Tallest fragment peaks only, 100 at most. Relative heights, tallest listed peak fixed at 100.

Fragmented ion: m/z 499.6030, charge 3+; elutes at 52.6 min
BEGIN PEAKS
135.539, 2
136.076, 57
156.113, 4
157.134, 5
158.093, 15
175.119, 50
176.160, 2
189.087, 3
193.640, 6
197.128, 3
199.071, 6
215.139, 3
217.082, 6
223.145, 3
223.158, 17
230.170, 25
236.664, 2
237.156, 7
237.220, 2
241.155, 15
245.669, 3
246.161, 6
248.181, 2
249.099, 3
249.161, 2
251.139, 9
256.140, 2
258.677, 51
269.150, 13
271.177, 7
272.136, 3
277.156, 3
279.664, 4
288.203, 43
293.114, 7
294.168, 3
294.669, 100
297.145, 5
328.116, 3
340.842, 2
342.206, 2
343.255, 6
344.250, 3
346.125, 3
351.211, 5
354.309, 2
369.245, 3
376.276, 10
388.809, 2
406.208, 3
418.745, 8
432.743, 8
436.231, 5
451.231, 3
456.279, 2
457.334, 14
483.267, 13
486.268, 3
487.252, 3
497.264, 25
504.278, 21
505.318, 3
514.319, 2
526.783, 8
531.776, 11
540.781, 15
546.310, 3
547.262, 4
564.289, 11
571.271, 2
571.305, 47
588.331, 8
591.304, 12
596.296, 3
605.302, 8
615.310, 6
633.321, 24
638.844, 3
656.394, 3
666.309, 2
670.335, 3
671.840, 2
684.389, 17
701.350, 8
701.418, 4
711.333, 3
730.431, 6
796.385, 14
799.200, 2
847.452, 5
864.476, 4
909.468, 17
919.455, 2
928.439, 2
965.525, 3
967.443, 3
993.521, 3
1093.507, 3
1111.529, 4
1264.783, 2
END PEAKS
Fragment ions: immonium Y at 136.08 | y1-NH3 at 158.09 | y1 at 175.12 | internal ES-CO at 189.09 | b1++ at 193.64 | internal ES-H2O at 199.07 | internal ES at 217.08 | whole tag at 230.17 | b2++ at 237.16 | internal LY-CO at 249.16 | y2-NH3 at 271.18 | internal LY at 277.16 | y2 at 288.20 | internal YE at 293.11 | b3++ at 294.67 | internal ESE-H2O at 328.12 | b4-H2O++ at 342.21 | internal ESE at 346.13 | b4++ at 351.21 | b5++ at 432.74 | b2-NH3 at 456.28 | y4-H2O at 486.27 | y4-NH3 at 487.25 | b6++ at 497.26 | y4 at 504.28 | b7-H2O++ at 531.78 | b7++ at 540.78 | y9-H2O++ at 547.26 | b3-NH3 at 571.31 | b3 at 588.33 | b8-H2O++ at 596.30 | b8++ at 605.30 | y5-H2O at 615.31 | y5 at 633.32 | b4-NH3 at 684.39 | b4 at 701.42 | y6 at 796.39 | b5-NH3 at 847.45 | b5 at 864.48 | y7 at 909.47 | a6 at 965.53 | b6 at 993.52 | y9 at 1111.53
Likeliest peptide: [TMT6plex]-RSDLYESELR, 99%
PTMs: a TMT 6/10/11-plex tag on the N-terminus
Elemental formula: C61[13C]4H106N17[15N]O22
Matched intensity: 65%
Cleavages seen: 9 of 9
From protein: Citron Rho-interacting kinase (Cit, P49025)
Protein's organism: Mus musculus

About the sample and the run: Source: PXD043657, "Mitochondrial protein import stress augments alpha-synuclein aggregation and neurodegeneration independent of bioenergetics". organism=Mus musculus. The sample: material: spinal cord, Triton X-100 insoluble fraction; extract: 0.5% Triton X-100 insoluble fraction. Digestion of the proteins employed trypsin. The mass spectrometer was Orbitrap Fusion Lumos.